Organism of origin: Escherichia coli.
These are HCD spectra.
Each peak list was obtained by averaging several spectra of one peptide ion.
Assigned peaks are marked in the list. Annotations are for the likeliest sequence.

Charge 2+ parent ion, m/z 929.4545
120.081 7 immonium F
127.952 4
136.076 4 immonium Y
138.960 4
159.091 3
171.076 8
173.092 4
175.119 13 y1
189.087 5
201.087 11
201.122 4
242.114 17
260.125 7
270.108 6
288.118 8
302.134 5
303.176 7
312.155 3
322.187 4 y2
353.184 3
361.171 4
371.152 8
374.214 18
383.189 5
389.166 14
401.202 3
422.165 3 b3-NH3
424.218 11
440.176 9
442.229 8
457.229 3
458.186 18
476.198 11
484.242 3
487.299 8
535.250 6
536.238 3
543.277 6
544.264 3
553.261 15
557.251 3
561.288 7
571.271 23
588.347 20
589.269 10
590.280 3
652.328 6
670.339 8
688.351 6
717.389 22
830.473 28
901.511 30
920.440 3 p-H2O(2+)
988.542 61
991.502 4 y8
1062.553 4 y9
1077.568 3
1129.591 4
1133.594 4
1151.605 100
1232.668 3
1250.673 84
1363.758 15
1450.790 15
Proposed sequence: QYFDELANVLDIDFR
Match confidence: high
PTMs: none
Bond coverage: 4 of 14
Protein: Protease 3 (ptrA, P05458)
Residues whose order the peaks leave open: Q1-L6, N8-D13